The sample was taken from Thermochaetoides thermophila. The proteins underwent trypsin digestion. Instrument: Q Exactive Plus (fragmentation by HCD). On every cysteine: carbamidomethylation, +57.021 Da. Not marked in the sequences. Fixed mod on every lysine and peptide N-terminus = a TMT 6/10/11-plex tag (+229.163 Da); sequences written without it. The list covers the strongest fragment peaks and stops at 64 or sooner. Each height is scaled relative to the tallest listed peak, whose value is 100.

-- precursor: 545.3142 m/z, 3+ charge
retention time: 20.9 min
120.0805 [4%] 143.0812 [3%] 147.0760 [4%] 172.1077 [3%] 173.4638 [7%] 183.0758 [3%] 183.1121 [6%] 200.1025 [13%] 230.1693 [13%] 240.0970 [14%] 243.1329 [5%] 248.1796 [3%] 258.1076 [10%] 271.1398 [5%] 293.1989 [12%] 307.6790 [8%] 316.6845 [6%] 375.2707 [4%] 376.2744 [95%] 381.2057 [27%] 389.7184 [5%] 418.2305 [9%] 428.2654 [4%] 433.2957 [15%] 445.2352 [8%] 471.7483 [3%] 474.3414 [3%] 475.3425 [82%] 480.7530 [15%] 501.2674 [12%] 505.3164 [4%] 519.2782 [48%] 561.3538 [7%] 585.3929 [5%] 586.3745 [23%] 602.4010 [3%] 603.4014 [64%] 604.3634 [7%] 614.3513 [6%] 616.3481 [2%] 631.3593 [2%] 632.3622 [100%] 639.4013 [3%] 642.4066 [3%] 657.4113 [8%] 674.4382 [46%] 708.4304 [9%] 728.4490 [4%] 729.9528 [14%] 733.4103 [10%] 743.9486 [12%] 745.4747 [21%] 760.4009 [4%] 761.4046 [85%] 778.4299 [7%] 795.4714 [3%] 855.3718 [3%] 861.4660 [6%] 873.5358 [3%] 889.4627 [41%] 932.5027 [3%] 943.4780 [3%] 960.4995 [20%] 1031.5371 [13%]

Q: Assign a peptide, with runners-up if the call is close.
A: GMTLEQAAQVK (99%)

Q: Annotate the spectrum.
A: 143.0812 (internal AA), 172.1077 (internal QA-CO), 200.1025 (internal QA), 230.1693 (intact tag), 240.0970 (internal EQ-H2O), 243.1329 (internal LE), 258.1076 (internal EQ), 271.1398 (internal QAA), 376.2744 (y1+), 418.2305 (b2+), 475.3425 (y2+), 501.2674 (b3-H2O+), 519.2782 (b3+), 585.3929 (y3-H2O+), 586.3745 (y3-NH3+), 603.4014 (y3+), 604.3634 (a4+), 614.3513 (b4-H2O+), 632.3622 (b4+), 657.4113 (y4-NH3+), 674.4382 (y4+), 728.4490 (y5-NH3+), 733.4103 (a5+), 745.4747 (y5+), 761.4046 (b5+), 861.4660 (a6+), 873.5358 (y6+), 889.4627 (b6+), 932.5027 (a7+), 943.4780 (b7-NH3+), 960.4995 (b7+), 1031.5371 (b8+)

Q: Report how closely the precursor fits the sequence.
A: By calculation the m/z is 545.3164, which means an error of -4.1 ppm.